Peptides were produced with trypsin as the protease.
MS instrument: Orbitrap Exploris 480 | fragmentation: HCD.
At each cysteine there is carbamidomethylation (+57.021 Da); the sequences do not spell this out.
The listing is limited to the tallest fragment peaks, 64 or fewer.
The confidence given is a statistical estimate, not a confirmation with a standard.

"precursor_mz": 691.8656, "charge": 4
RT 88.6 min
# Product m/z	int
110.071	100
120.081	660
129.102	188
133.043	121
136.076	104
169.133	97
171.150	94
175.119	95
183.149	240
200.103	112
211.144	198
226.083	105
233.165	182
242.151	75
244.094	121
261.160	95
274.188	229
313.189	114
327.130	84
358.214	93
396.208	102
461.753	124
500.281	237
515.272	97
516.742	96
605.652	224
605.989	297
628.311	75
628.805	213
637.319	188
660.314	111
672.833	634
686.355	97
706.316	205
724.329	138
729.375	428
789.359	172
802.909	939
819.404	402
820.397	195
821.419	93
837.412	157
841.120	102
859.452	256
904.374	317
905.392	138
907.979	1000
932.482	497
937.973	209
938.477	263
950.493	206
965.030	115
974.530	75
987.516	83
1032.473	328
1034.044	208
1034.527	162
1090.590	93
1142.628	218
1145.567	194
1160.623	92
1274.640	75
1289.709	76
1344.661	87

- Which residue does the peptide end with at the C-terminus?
  The residue is arginine (R).

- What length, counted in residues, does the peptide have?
  Its length is 23 residues.

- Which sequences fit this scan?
  ENTIEHLLPLFLAQLKDECPEVR
Confidence in the match: firm, 99%

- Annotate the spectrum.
  110.071 is immonium H, 120.081 is immonium F, 133.043 is immonium C(cam), 175.119 is y1, 183.149 is LP-CO internal, 200.103 is AQ internal, 211.144 is LP internal, 226.083 is b2-H2O, 233.165 is LF-CO internal, 242.151 is QL internal, 244.094 is b2, 261.160 is LF internal, 274.188 is y2, 313.189 is LAQ internal, 327.130 is b3-H2O, 358.214 is PLF internal, 500.281 is y4, 515.272 is b9-H2O(2+), 516.742 is y8(2+), 605.652 is y15(3+), 605.989 is y15(3+) 13C, 628.311 is y10-H2O(2+), 628.805 is y10-NH3(2+), 637.319 is y10(2+), 660.314 is y5, 672.833 is y11(2+), 706.316 is b6-H2O, 724.329 is b6, 729.375 is y12(2+), 789.359 is y6, 802.909 is y13(2+), 819.404 is b7-H2O, 837.412 is b7, 841.120 is y21(3+), 859.452 is y14(2+), 904.374 is y7, 907.979 is y15(2+), 932.482 is b8-H2O, 950.493 is b8, 1032.473 is y8, 1142.628 is b10-H2O, 1145.567 is y9, 1160.623 is b10, 1344.661 is y11